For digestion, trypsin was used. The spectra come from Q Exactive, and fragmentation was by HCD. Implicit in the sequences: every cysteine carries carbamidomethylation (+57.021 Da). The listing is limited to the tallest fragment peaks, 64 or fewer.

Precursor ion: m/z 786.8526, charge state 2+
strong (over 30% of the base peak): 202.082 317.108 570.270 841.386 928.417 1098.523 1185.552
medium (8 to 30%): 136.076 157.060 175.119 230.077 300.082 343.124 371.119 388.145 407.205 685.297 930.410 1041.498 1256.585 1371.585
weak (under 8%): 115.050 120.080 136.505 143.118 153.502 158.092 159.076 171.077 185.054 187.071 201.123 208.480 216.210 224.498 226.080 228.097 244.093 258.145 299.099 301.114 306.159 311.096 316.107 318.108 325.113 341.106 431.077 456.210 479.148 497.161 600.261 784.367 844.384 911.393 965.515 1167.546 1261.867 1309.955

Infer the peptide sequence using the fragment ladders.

The uncharged mass of the precursor at m/z 786.8526 (2+) is 1571.691 Da.

Reading from the C-terminal end, the y series starts at water plus a proton (19.018):
y1 175.119: +156.101 = R
y2 306.159: +131.040 = M
y3 407.205: +101.046 = T
y4 570.270: +163.065 = Y
y5 685.297: +115.027 = D
y6 784.367: +99.070 = V
y7 841.386: +57.019 = G
y8 928.417: +87.031 = S
y9 1041.498: +113.081 = L/I
y10 1098.523: +57.025 = G
y11 1185.552: +87.029 = S
y12 1256.585: +71.033 = A
Delta mass, final y ion to intact peptide (MH+): 316.11 = a mass that would fit C(+57.02) + R

The b ions, taken from the N-terminus, build up from a proton (1.007):
b2 202.082: +201.075 = a mass that would fit N + S
b3 317.108: +115.026 = D
b4 388.145: +71.037 = A

That gives [201.075]DASGLSGVDYTMR; these steps do not settle the rest. L is written for L/I.

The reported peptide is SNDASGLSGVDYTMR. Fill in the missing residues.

201.075 Da is SN, whose residues add up to 201.075.
Calculated mass 1571.689 Da; observed 1571.691 Da.

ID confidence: 0.99
Explained peaks: Y immonium = 136.076, y1-NH3 = 158.092, int. AS = 159.076, y1 = 175.119, b2-NH3 = 185.054, int. DA = 187.071, int. LS = 201.123, b2 = 202.082, int. ND = 230.077, int. SGL = 258.145, b3-H2O = 299.099, b3-NH3 = 300.082, int. NDA = 301.114, y2 = 306.159, b3 = 317.108, b4-NH3 = 371.119, b4 = 388.145, y3 = 407.205, y4 = 570.270, y5 = 685.297, y6 = 784.367, y7 = 841.386, y8-NH3 = 911.393, y8 = 928.417, y9 = 1041.498, y10 = 1098.523, y11-H2O = 1167.546, y11 = 1185.552, y12 = 1256.585